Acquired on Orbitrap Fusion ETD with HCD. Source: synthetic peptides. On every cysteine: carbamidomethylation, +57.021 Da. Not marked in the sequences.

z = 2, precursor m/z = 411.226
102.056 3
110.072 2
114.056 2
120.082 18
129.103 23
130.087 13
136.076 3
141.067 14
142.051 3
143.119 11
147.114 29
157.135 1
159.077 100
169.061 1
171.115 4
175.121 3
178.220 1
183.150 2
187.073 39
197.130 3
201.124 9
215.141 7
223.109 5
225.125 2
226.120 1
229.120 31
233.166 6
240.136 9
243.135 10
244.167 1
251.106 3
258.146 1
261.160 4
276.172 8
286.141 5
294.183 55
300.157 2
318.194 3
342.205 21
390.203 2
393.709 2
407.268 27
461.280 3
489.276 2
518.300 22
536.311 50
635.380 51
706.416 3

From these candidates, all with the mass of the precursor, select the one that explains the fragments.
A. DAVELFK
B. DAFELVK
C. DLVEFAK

A - DAVELFK. Match counts for b and y ions: 9 for A, 5 for B and 3 for C.

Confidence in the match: 99%
Annotated peaks:
- y1, 147.114
- y2, 294.183
- y3, 407.268
- y4, 536.311
- y5, 635.380
- y5²⁺, 318.194
- y6, 706.416
- b2, 187.073
- b3, 286.141
- y1-H2O, 129.103
- y1-NH3, 130.087
- y2-H2O, 276.172
- y4-H2O, 518.300
- b2-H2O, 169.061
- a2, 159.077
- a3, 258.146
- internal-AV-CO, 143.119
- internal-AV, 171.115
- internal-VE-CO, 201.124
- internal-EL-CO, 215.141
- internal-EL-H2O, 225.125
- internal-VE, 229.120
- internal-LF-CO, 233.166
- internal-EL, 243.135
- internal-LF, 261.160
- internal-AVE, 300.157
- internal-VEL, 342.205
- internal-ELF, 390.203
- internal-VELF, 489.276
- Imm-E, 102.056
- Imm-F, 120.082